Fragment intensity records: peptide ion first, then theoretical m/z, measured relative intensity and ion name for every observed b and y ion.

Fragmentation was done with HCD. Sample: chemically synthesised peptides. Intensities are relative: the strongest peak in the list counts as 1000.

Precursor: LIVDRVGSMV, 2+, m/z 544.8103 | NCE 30
productMz = 862.445 | y = 1000 | ion = y8
productMz = 227.175 | y = 230 | ion = b2
productMz = 763.377 | y = 180 | ion = y7
productMz = 840.494 | y = 90 | ion = b8
productMz = 975.529 | y = 80 | ion = y9
productMz = 971.534 | y = 60 | ion = b9
productMz = 118.086 | y = 40 | ion = y1
productMz = 648.350 | y = 40 | ion = y6
productMz = 249.127 | y = 30 | ion = y2
productMz = 597.372 | y = 30 | ion = b5
productMz = 696.440 | y = 20 | ion = b6
productMz = 753.462 | y = 20 | ion = b7
productMz = 431.726 | y = 10 | ion = y8²⁺

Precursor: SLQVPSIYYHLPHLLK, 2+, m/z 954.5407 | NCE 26
productMz = 329.182 | y = 1000 | ion = b3
productMz = 1480.831 | y = 840 | ion = y12
productMz = 740.919 | y = 690 | ion = y12²⁺
productMz = 428.250 | y = 400 | ion = b4
productMz = 607.393 | y = 290 | ion = y5
productMz = 790.453 | y = 270 | ion = y13²⁺
productMz = 1183.662 | y = 150 | ion = y9
productMz = 854.483 | y = 120 | ion = y14²⁺
productMz = 1301.689 | y = 120 | ion = b11
productMz = 824.946 | y = 90 | ion = b14²⁺
productMz = 857.536 | y = 80 | ion = y7
productMz = 201.123 | y = 60 | ion = b2
productMz = 881.488 | y = 60 | ion = b15²⁺
productMz = 720.477 | y = 40 | ion = y6
productMz = 1579.900 | y = 40 | ion = y13
productMz = 260.197 | y = 30 | ion = y2
productMz = 373.281 | y = 30 | ion = y3
productMz = 1020.599 | y = 30 | ion = y8

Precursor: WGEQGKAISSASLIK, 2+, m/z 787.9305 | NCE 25
productMz = 694.891 | y = 1000 | ion = y14²⁺
productMz = 889.535 | y = 940 | ion = y9
productMz = 1315.664 | y = 870 | ion = b13
productMz = 705.414 | y = 800 | ion = y7
productMz = 666.380 | y = 780 | ion = y13²⁺
productMz = 260.197 | y = 770 | ion = y2
productMz = 1428.748 | y = 640 | ion = b14
productMz = 147.113 | y = 620 | ion = y1
productMz = 601.859 | y = 560 | ion = y12²⁺
productMz = 818.498 | y = 560 | ion = y8
productMz = 1074.652 | y = 560 | ion = y11
productMz = 501.209 | y = 550 | ion = b4
productMz = 870.447 | y = 530 | ion = b8
productMz = 757.363 | y = 520 | ion = b7
productMz = 1017.630 | y = 370 | ion = y10
productMz = 686.326 | y = 230 | ion = b6
productMz = 373.151 | y = 170 | ion = b3
productMz = 658.336 | y = 160 | ion = b13²⁺
productMz = 1202.580 | y = 160 | ion = b12

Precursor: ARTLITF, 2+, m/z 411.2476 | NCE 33
productMz = 166.086 | y = 1000 | ion = y1
productMz = 555.361 | y = 790 | ion = b5
productMz = 442.277 | y = 660 | ion = b4
productMz = 267.134 | y = 390 | ion = y2
productMz = 656.409 | y = 240 | ion = b6
productMz = 329.193 | y = 140 | ion = b3
productMz = 228.146 | y = 70 | ion = b2
productMz = 328.708 | y = 50 | ion = b6²⁺